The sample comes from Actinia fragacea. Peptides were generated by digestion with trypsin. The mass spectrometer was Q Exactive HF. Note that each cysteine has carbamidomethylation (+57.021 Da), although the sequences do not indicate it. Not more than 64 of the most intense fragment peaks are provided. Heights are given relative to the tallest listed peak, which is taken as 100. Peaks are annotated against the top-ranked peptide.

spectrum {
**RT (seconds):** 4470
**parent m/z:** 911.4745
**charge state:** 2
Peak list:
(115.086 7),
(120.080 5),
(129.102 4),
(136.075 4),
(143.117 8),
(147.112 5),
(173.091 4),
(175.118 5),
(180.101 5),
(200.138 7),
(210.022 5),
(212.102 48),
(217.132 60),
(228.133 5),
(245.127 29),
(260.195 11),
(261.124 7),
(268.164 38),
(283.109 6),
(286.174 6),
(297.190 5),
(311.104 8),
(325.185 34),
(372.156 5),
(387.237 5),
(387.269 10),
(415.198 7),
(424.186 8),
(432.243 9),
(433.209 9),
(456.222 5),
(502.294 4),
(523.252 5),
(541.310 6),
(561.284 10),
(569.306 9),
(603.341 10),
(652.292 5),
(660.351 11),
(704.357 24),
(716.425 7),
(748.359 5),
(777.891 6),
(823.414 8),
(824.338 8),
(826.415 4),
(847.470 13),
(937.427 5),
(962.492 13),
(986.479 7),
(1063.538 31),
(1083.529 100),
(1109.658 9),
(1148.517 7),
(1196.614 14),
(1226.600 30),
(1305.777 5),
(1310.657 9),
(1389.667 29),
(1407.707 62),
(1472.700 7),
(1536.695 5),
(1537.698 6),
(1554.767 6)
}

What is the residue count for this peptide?
Peptide length = 16 residues.

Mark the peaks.
y1: 147.112
y2: 260.195
y4: 432.243
y5: 561.284
y6: 660.351
y7: 823.414
y8: 986.479
y9: 1083.529
y10: 1196.614
y11: 1310.657
y12: 1407.707
y12²⁺: 704.357
y13: 1554.767
y13²⁺: 777.891
y14²⁺: 826.415
b3: 268.164
y1-H2O: 129.102
a2: 143.117
internal PNL: 325.185
internal PYY: 424.186
internal PFPN: 456.222
internal PYYV: 523.252
internal PFPNL: 569.306
internal PYYVE: 652.292
internal PNLPYY: 748.359
imm. F: 120.080
imm. Y: 136.075

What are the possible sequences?
GLPFPNLPYYVEGDLK, probability 0.99

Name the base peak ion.
What appears at m/z 1083.529 is y9, namely the last 9 residues (PYYVEGDLK), charge 1+.

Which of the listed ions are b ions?
b3.